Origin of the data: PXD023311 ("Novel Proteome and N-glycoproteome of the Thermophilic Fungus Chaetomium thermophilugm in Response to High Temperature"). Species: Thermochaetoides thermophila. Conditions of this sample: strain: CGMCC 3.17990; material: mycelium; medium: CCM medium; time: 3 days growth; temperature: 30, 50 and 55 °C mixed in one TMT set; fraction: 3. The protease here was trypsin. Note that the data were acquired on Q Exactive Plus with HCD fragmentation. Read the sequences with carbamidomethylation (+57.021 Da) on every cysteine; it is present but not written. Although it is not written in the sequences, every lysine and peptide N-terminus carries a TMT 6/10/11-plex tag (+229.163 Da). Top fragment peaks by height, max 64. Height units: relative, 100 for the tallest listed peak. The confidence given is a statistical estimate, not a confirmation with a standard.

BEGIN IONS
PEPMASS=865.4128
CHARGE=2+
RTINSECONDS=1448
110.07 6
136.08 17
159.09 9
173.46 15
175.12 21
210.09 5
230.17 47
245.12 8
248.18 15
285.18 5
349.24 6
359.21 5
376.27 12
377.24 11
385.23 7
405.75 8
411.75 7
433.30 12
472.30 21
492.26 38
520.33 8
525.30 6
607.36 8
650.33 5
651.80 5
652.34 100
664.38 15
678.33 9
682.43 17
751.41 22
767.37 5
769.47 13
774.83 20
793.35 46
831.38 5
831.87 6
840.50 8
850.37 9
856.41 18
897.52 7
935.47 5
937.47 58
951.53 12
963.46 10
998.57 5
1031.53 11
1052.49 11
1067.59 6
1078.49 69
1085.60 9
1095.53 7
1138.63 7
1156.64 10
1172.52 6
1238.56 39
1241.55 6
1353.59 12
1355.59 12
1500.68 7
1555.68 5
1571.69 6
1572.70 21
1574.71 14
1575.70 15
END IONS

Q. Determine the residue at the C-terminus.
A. It is arginine (R).

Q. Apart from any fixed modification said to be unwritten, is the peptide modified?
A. Negative.

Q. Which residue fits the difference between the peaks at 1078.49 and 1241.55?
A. Peak-to-peak difference 163.06; matches tyrosine (Y), residue mass 163.06.

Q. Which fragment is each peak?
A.
136.08 immonium Y
175.12 y1
230.17 whole tag
245.12 y2-17
349.24 a1
377.24 b1
492.26 b2
650.33 a4
652.34 y6
678.33 b4
767.37 y7
793.35 b5
850.37 b6
856.41 p-18^2+
935.47 a7
937.47 y9
963.46 b7
1052.49 y10
1078.49 b8
1238.56 y12
1241.55 b9
1353.59 y13
1355.59 b11

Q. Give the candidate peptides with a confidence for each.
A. FDGEDGLDYGGLSR
Conf.: 99%
Competing matches: none

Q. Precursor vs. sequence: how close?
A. Theory gives m/z 865.4152; the error is then -2.7 ppm.

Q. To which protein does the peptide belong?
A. E3 ubiquitin-protein ligase RSP5 (RSP5, G0S9J5, Chaetomium thermophilum), residues 498 to 511.

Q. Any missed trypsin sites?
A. It has none.